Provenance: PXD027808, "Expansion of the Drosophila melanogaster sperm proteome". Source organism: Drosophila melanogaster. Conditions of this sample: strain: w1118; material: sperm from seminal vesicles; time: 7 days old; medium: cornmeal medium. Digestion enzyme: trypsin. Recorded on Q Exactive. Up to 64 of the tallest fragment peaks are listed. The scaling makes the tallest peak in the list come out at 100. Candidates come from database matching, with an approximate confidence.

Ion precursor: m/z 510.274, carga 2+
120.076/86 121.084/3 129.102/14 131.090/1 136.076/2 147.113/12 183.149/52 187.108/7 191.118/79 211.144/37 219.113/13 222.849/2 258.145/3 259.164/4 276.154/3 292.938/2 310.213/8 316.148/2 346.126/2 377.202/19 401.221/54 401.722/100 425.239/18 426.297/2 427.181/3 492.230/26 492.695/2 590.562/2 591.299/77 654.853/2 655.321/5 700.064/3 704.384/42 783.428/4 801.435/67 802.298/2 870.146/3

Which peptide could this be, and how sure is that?
AFPLVDTEK [0.99]

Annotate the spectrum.
129.102 = y1-H2O+, 147.113 = y1+, 183.149 = int PL-CO, 191.118 = a2+, 211.144 = int PL, 219.113 = b2+, 258.145 = y2-H2O+, 276.154 = y2+, 310.213 = int PLV, 316.148 = int VDT, 346.126 = int DTE, 377.202 = y3+, 401.221 = y7++, 425.239 = int PLVD, 492.230 = y4+, 591.299 = y5+, 704.384 = y6+, 783.428 = y7-H2O+, 801.435 = y7+

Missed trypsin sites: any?
None were missed.

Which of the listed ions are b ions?
b2.

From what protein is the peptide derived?
Trehalase (Trehl, A1ZAE9), residues 411 to 419; number of other genes with the same peptide: 1.

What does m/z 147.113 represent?
m/z 147.113 is due to y1+, that is, the last residue (K), charge 1+.